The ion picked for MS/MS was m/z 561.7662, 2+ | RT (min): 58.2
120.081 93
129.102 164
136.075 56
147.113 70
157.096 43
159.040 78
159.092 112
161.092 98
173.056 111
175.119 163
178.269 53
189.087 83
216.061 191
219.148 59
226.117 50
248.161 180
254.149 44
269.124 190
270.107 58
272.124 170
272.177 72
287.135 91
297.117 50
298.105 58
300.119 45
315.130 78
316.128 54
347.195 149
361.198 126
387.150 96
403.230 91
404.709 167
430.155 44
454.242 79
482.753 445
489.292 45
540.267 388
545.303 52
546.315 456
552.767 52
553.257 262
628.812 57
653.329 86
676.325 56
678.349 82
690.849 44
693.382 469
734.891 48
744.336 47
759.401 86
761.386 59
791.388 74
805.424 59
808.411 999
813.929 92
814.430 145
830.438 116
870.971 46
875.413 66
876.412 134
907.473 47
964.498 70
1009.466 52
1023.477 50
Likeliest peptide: [+43.0058]-DGVDFGKWR
How sure: probable, 90%
Elemental formula: C50H71N15O15
Theoretical neutral mass: 1121.5254 Da
Precursor error: -6.7 ppm
Backbone bonds with an ion: 8 of 8
Organism: Mus musculus
Measured neutral mass: 1121.518 Da
Residues whose order the peaks leave open: none
Fragment matches:
mz,ion
175.12,y1
361.20,y2
489.29,y3
546.32,y4
693.38,y5
347.20,y5^2
808.41,y6
404.71,y6^2
907.47,y7
454.24,y7^2
964.50,y8
482.75,y8^2
159.04,b1
216.06,b2
315.13,b3
430.16,b4
791.39,y6-17
297.12,b3-18
744.34,b7-18
287.14,a3
552.77,parent-18^2
553.26,parent-17^2
129.10,int(GV-28)
157.10,int(GV)
272.12,int(GVD)
120.08,imm(F)
159.09,imm(W)

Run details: Sample from Mus musculus. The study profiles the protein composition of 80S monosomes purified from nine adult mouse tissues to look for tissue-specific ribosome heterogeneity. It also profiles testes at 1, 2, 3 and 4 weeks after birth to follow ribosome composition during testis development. Conditions of this sample: material: kidney; time: adult; extract: 80S ribosome (monosome) proteins. Proteolysis was carried out with trypsin. How were the spectra acquired? On Orbitrap Fusion Lumos, using HCD.